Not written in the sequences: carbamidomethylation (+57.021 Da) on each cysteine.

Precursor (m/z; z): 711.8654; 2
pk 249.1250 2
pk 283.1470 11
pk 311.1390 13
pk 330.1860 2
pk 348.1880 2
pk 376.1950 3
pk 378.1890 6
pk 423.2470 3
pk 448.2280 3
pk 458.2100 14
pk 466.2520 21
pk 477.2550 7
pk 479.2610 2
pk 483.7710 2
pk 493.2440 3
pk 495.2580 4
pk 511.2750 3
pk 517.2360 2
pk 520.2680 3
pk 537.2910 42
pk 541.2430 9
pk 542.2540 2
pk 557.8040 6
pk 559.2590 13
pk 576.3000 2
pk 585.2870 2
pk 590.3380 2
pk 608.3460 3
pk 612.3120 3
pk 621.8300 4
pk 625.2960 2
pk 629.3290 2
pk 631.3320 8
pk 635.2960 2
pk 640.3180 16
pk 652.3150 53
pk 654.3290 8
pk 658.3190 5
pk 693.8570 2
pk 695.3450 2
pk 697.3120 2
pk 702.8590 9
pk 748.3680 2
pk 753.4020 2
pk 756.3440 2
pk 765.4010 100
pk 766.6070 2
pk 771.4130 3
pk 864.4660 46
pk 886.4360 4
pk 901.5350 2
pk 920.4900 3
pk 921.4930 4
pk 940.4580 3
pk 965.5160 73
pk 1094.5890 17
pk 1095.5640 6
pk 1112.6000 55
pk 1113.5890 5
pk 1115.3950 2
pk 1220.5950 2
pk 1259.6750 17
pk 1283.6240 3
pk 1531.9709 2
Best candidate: YFFTVIDAPGHR
Confidence: secure
Other contenders: nothing close
Modifications: none | Elemental formula: C68H95N17O17 | Precursor error: +5.0 ppm | Intensity explained: 82% | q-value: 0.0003 | Measured neutral mass: 1421.716 Da | Order taken from the database: P9-R12
Annotation:
pk 249.1250 2 (internal FT)
pk 283.1470 11 (a2+)
pk 311.1390 13 (b2+)
pk 330.1860 2 (none)
pk 348.1880 2 (none)
pk 376.1950 3 (none)
pk 378.1890 6 (none)
pk 423.2470 3 (none)
pk 448.2280 3 (none)
pk 458.2100 14 (b3+)
pk 466.2520 21 (y4+)
pk 477.2550 7 (none)
pk 479.2610 2 (none)
pk 483.7710 2 (none)
pk 493.2440 3 (none)
pk 495.2580 4 (internal FFTV)
pk 511.2750 3 (none)
pk 517.2360 2 (none)
pk 520.2680 3 (y5-NH3+)
pk 537.2910 42 (y5+)
pk 541.2430 9 (b4-H2O+)
pk 542.2540 2 (none)
pk 557.8040 6 (none)
pk 559.2590 13 (b4+)
pk 576.3000 2 (none)
pk 585.2870 2 (none)
pk 590.3380 2 (none)
pk 608.3460 3 (none)
pk 612.3120 3 (none)
pk 621.8300 4 (none)
pk 625.2960 2 (none)
pk 629.3290 2 (none)
pk 631.3320 8 (none)
pk 635.2960 2 (y6-NH3+)
pk 640.3180 16 (b5-H2O+)
pk 652.3150 53 (y6+)
pk 654.3290 8 (none)
pk 658.3190 5 (b5+)
pk 693.8570 2 (none)
pk 695.3450 2 (none)
pk 697.3120 2 (none)
pk 702.8590 9 (parent-H2O++)
pk 748.3680 2 (y7-NH3+)
pk 753.4020 2 (b6-H2O+)
pk 756.3440 2 (none)
pk 765.4010 100 (y7+)
pk 766.6070 2 (none)
pk 771.4130 3 (b6+)
pk 864.4660 46 (y8+)
pk 886.4360 4 (b7+)
pk 901.5350 2 (none)
pk 920.4900 3 (none)
pk 921.4930 4 (none)
pk 940.4580 3 (none)
pk 965.5160 73 (y9+)
pk 1094.5890 17 (y10-H2O+)
pk 1095.5640 6 (y10-NH3+)
pk 1112.6000 55 (y10+)
pk 1113.5890 5 (none)
pk 1115.3950 2 (none)
pk 1220.5950 2 (none)
pk 1259.6750 17 (y11+)
pk 1283.6240 3 (none)
pk 1531.9709 2 (none)

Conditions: The sample was taken from Phytophthora nicotianae. Sample conditions: material: zoospore cell body membrane fraction; time: zoospore stage; medium: V8 liquid medium, then 2% water agar for 7 days, zoospores released in water; extract: membrane-enriched (Mem-PER), SDS-PAGE gel band in-gel tryptic digest. The digestion used trypsin. Acquired on timsTOF Pro.